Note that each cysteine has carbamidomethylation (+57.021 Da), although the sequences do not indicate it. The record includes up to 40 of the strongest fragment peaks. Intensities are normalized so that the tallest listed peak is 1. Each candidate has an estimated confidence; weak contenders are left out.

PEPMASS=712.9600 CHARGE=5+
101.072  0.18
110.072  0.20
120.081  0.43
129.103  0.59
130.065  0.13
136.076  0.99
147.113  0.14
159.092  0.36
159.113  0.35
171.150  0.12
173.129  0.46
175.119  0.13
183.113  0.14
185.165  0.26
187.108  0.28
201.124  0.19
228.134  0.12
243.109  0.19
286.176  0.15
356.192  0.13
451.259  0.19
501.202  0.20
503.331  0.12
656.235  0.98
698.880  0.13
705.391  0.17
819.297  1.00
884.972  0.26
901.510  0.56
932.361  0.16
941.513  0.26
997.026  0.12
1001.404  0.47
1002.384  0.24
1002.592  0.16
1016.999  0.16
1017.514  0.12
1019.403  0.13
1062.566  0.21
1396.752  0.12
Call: (carb)-M(ox)PCAEDYLSVVLNQLCVLHEKTPVSDRVTK
Est. probability: 90%
Chemical formula: C152H250N42O50S3
Calculated mass: 3559.7473 Da
Precursor mass error: +4.6 ppm
Share of listed intensity explained: 40%
Protein: Albumin (ALB, P02768)
Taxon: Homo sapiens
Fragment assignments:
  101.072 Imm-Q
  110.072 Imm-H
  129.103 y1-H2O
  136.076 Imm-Y
  147.113 y1
  286.176 int(SVV)
  356.192 int(LNQ)
  451.259 y8^2
  503.331 y4
  698.880 y12^2
  705.391 y6
  884.972 y15^2
  901.510 y8
  941.513 y16^2
  997.026 y17-NH3^2
  1062.566 y18^2
  1396.752 y12

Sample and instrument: Organism: Homo sapiens. Protease: trypsin. For these spectra the fragmentation method was HCD.